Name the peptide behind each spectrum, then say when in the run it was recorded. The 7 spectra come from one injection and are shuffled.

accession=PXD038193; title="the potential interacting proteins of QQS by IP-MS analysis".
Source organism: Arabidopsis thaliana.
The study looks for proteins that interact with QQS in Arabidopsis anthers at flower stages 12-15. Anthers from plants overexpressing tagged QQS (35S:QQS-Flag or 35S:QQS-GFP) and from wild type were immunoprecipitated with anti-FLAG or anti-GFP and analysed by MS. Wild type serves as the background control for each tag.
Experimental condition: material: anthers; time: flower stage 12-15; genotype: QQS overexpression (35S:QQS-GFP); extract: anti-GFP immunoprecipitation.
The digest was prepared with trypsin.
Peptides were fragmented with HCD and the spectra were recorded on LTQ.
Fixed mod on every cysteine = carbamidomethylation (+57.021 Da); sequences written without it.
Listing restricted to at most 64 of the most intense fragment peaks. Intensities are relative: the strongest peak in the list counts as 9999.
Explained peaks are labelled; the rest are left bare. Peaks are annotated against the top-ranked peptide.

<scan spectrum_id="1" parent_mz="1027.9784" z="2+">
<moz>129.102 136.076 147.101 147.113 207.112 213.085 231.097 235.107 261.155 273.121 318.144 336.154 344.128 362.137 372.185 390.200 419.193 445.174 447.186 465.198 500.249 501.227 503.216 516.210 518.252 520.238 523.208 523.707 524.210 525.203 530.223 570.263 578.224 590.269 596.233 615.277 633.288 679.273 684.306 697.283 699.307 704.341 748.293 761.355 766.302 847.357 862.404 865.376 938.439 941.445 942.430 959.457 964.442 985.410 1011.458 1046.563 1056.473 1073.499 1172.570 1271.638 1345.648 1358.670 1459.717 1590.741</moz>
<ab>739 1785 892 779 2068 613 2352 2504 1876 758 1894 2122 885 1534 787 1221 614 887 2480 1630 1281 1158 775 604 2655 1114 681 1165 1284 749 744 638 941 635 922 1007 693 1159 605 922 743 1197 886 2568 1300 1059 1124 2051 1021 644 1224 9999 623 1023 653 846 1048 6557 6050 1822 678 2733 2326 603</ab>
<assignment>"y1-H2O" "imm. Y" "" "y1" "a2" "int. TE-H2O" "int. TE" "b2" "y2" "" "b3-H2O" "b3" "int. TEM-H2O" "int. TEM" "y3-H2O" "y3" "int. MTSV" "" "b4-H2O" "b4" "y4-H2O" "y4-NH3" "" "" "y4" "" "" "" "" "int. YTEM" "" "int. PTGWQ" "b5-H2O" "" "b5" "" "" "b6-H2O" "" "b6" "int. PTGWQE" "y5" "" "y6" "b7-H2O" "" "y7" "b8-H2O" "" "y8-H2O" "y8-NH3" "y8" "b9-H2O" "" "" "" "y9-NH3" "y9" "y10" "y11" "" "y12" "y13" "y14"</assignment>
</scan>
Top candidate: AYTEMTSVVNPTGWQENK
Assignment confidence: high, 99%
Retention time: 39.6 min

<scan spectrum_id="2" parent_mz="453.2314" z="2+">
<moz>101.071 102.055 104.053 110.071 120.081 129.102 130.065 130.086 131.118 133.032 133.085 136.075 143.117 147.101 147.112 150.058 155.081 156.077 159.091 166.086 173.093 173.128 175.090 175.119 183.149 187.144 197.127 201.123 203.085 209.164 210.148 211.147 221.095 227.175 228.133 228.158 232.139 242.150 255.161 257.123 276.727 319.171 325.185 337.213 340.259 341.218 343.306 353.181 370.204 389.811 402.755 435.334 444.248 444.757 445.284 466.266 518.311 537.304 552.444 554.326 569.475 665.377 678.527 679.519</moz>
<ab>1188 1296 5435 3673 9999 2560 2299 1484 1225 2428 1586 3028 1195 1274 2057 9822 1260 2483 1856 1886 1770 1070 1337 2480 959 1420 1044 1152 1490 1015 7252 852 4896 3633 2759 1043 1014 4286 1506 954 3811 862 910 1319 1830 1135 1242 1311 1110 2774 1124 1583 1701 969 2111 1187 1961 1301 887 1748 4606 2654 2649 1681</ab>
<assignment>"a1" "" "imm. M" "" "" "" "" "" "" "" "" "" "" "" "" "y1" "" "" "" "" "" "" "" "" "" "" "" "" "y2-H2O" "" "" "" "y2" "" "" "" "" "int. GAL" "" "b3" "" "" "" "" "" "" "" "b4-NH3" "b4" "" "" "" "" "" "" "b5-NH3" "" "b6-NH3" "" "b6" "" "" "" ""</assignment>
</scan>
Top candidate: QGALIAMAM
Assignment confidence: high, 99%
Retention time: 45.3 min

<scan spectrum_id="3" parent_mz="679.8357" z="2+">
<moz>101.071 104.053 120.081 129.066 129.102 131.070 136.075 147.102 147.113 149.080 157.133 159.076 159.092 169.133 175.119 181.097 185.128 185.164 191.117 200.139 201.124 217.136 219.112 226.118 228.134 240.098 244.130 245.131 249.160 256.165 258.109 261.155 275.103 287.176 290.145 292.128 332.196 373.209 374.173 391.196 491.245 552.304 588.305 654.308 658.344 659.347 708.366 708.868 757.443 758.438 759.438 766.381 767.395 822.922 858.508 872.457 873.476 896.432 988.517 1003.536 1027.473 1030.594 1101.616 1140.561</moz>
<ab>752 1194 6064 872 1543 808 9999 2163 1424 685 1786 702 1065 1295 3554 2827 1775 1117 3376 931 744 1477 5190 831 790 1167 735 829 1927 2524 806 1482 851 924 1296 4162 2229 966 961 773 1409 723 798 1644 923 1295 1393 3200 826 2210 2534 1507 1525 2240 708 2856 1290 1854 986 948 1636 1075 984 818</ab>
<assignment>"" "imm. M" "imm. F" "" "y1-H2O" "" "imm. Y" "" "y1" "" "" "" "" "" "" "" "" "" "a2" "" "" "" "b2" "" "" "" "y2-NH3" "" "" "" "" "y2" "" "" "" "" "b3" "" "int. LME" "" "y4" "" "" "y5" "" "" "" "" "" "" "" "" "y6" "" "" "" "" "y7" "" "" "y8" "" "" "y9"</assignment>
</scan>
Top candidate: FALMEIYTENK
Assignment confidence: high, 99%
Retention time: 47.2 min

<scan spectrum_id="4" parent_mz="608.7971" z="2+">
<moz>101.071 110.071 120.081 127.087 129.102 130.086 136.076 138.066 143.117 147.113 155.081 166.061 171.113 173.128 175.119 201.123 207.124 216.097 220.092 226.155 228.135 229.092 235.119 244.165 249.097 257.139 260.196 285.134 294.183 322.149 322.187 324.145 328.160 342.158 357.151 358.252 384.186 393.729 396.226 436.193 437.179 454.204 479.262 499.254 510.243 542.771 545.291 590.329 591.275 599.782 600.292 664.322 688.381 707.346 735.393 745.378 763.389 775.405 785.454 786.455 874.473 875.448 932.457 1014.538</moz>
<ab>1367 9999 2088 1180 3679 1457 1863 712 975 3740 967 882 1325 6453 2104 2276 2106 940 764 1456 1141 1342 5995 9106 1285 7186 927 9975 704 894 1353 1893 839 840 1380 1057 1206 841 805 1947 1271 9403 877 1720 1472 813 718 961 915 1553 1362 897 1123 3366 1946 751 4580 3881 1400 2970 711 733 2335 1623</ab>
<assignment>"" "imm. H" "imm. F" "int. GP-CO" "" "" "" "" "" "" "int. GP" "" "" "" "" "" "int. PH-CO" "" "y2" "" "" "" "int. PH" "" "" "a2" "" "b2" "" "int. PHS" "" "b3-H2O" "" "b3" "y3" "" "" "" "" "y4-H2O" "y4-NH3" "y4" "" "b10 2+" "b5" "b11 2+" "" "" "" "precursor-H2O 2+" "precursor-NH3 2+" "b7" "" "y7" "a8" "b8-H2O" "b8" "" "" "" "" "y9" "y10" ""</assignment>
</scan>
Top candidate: HFGPAPGVPHSN
Assignment confidence: high, 99%
Retention time: 15.4 min

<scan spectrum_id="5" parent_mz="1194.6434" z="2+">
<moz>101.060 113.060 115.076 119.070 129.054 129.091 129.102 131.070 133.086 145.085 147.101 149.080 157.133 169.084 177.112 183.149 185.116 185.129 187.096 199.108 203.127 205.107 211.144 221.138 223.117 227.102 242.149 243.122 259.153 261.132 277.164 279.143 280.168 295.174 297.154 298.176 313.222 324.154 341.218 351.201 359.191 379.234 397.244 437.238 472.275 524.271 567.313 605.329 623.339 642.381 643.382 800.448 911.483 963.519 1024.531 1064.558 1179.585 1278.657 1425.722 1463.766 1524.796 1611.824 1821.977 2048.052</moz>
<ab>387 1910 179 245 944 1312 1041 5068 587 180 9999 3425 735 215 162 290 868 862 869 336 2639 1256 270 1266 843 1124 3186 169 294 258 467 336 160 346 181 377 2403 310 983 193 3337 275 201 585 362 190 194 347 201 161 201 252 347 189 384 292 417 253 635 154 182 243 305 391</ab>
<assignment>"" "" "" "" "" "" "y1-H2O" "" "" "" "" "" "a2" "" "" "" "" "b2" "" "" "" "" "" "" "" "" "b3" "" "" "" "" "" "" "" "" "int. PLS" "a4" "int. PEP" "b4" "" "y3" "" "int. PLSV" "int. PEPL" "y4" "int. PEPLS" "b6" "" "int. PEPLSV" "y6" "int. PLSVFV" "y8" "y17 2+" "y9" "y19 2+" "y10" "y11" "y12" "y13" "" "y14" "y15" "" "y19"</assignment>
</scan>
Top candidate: AIGVPEPLSVFVDTYGTGLIPDK
Assignment confidence: high, 99%
Retention time: 55.9 min

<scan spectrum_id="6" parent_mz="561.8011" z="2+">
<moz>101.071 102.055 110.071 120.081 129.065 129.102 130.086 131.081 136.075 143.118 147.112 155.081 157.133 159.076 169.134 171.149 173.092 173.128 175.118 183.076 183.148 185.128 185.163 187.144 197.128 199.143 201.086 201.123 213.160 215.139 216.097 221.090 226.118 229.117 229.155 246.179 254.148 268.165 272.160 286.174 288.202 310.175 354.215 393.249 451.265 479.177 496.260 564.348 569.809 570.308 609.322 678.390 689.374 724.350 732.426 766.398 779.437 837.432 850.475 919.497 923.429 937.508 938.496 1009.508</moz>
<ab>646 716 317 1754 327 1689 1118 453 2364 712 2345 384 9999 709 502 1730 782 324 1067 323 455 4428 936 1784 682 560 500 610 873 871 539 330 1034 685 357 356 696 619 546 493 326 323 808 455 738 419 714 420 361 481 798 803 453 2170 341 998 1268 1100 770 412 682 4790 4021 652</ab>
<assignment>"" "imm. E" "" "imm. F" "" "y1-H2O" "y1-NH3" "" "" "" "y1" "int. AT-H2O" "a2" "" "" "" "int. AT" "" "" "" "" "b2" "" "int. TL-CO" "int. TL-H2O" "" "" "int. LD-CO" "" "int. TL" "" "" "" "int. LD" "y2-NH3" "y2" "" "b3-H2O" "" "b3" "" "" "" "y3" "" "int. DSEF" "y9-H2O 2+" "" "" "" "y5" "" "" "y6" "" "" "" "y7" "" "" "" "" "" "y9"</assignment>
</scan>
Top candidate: LATLDSEFVK
Assignment confidence: fairly high, 90%
Retention time: 32.3 min

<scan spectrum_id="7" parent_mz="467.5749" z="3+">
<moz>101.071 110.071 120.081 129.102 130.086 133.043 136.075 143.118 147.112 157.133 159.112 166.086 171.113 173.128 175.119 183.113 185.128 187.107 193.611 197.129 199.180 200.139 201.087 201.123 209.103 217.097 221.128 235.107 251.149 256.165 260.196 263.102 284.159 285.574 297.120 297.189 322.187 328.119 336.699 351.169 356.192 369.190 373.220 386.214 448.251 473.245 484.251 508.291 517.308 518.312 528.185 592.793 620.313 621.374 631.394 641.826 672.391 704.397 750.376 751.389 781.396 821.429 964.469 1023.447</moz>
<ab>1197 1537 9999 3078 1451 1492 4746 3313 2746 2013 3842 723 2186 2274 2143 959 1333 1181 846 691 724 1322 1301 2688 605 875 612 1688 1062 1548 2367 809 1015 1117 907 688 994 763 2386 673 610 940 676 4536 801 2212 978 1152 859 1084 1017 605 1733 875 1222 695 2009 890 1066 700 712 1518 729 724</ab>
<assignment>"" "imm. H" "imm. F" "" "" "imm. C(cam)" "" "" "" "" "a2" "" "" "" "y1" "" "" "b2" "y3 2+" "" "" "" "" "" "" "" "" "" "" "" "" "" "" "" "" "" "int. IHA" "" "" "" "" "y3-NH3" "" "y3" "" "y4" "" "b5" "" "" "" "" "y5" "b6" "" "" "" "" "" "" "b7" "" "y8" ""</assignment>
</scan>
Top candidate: SVIHALCFSPNR
Assignment confidence: high, 99%
Retention time: 31.7 min